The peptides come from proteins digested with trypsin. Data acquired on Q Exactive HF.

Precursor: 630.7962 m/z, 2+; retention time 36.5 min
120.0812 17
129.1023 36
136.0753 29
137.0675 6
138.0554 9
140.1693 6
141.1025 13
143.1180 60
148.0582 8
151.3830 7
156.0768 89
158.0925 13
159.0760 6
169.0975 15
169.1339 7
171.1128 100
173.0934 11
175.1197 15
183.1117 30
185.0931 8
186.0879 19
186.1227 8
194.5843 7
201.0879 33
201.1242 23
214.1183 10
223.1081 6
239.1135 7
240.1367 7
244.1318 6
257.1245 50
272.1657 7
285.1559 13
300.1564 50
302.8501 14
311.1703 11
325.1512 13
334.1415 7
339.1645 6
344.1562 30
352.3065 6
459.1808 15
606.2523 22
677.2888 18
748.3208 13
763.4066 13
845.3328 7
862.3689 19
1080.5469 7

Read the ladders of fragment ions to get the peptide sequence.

The precursor has m/z 630.7962 and charge 2+, which gives a neutral mass of 1259.578 Da.

We read the y series from the C-terminus, starting from water plus a proton (19.018):
y1 156.0768: +137.0590 = H
y2 257.1245: +101.0477 = T
y3 344.1562: +87.0317 = S
y4 459.1808: +115.0246 = D
y5 606.2523: +147.0715 = F
y6 677.2888: +71.0365 = A
y7 748.3208: +71.0320 = A
y8 862.3689: +114.0481 = N
Gap between the last y ion and the whole peptide (MH+): 398.22 = residues not identified by this step

b ladder as read from the N-terminus, with a proton (1.007) as the base:
b2 171.1128: +170.1055 = a mass that would fit A + V, or G + L/I
b3 300.1564: +129.0436 = E

Given the precursor mass, the b ion at 300.1564 and the y ion at 862.3689 break bonds that are 99.07 apart: V

Sequence with mass gaps: [gap 170.1055]EVNAAFDSTH.

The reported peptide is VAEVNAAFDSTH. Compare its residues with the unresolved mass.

VA weighs 170.106, for the gap of 170.1055.
Whole peptide: calculated 1259.578 Da, measured 1259.578.

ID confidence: 99%
Peak annotations: 120.0812: imm(F) | 143.1180: a2 | 156.0768: y1 | 158.0925: int NA-CO | 171.1128: b2 | 173.0934: int AE-CO | 186.0879: int NA | 186.1227: int VN-CO | 201.0879: int AE | 214.1183: int VN | 239.1135: y2-H2O | 257.1245: y2 | 285.1559: int VNA | 300.1564: b3 | 334.1415: int AFD | 344.1562: y3 | 459.1808: y4 | 606.2523: y5 | 677.2888: y6 | 748.3208: y7 | 862.3689: y8